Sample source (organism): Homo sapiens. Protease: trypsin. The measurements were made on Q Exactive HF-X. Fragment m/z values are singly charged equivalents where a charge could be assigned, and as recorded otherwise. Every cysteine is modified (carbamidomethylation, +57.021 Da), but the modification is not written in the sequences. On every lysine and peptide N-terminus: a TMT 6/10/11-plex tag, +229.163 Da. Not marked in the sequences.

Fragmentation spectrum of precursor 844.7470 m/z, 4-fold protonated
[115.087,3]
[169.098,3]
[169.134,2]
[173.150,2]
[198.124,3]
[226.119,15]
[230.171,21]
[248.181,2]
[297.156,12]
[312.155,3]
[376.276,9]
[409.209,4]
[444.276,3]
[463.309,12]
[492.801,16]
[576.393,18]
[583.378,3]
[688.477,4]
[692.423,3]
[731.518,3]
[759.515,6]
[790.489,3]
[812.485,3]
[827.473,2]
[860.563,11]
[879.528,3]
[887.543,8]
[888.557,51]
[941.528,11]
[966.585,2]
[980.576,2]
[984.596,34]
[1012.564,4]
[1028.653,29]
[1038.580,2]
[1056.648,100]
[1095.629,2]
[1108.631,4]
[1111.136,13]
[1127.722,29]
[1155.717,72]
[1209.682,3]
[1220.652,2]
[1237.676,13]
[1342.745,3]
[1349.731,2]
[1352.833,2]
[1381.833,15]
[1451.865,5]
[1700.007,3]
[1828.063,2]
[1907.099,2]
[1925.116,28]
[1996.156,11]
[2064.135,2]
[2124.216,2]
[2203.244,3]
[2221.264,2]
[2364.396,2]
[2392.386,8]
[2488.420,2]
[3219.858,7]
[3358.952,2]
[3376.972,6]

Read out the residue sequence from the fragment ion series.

Precursor neutral mass is 3374.959 Da (m/z 844.7470, charge state 4+).

y series, C-terminal end first, starting from the mass of water plus a proton (19.018):
y1 376.276: +357.258 = K(+229.16)
y2 463.309: +87.033 = S
y3 576.393: +113.084 = L/I
y5 790.489: +214.096 = a gap that may be D + V (this step gives no order)
y6 887.543: +97.054 = P
y7 984.596: +97.053 = P
y ion 1342.745: +358.149 = residues left unassigned
y ion 1700.007: +357.262 = K(+229.16)
y ion 1828.063: +128.056 = Q
y ion 1925.116: +97.053 = P
y ion 1996.156: +71.040 = A
y ion 2124.216: +128.060 = Q
y ion 2221.264: +97.048 = P
y ion 2488.420: +267.156 = residues left unassigned
Delta mass, final y ion to intact peptide (MH+): 887.55 = residues left unassigned

From the N-terminus, the b series, with one proton (1.007) as its origin:
b2 688.477: +687.470 = a gap that may be K(+229.16) + T, after taking off the terminal +229.16 (this step gives no order)
b3 759.515: +71.038 = A
b4 888.557: +129.042 = E
b6 1056.648: +168.091 = a gap that may be A + P (this step gives no order)
b7 1155.717: +99.069 = V
b ion 1451.865: +296.148 = residues left unassigned
b ion 2392.386: +940.521 = residues left unassigned

These singly charged ions give only part of the sequence: [gap 687.470]AE[gap 168.091]VPQAPQK[gap 358.149]PP[gap 214.096]LSK. Any L could be I.

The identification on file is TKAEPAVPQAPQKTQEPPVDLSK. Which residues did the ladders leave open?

[TMT6plex]-TK[TMT6plex] accounts for the 687.470 gap (calc. 687.469).
PA accounts for the 168.091 gap (calc. 168.090).
TQE accounts for the 358.149 gap (calc. 358.149).
VD accounts for the 214.096 gap (calc. 214.095).
The peptide's calculated mass is 3374.958 Da.

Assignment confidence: firm, 99%
Annotation: 376.28 is y(1), 463.31 is y(2), 576.39 is y(3), 790.49 is y(5), 887.54 is y(6), 444.28 is y(6)++, 984.60 is y(7), 492.80 is y(7)++, 1342.75 is y(10), 1700.01 is y(11), 1828.06 is y(12), 1925.12 is y(13), 1996.16 is y(14), 2124.22 is y(15), 2221.26 is y(16), 1111.14 is y(16)++, 2488.42 is y(19), 688.48 is b(2), 759.52 is b(3), 888.56 is b(4), 1056.65 is b(6), 1155.72 is b(7), 1451.87 is b(10), 2392.39 is b(16), 966.59 is y(7)-H2O, 1095.63 is y(8)-H2O, 1907.10 is y(13)-H2O, 2203.24 is y(16)-H2O, 731.52 is a(3), 860.56 is a(4), 1028.65 is a(6), 1127.72 is a(7), 2364.40 is a(16), 169.10 is PA internal, 198.12 is PQ-CO internal, 226.12 is PQ internal, 297.16 is PQA internal, 312.16 is PVD internal, 409.21 is PPVD internal, 583.38 is PQK internal, 812.49 is PQKTQ internal, 879.53 is PQAPQK internal, 941.53 is PQKTQE internal, 230.17 is whole tag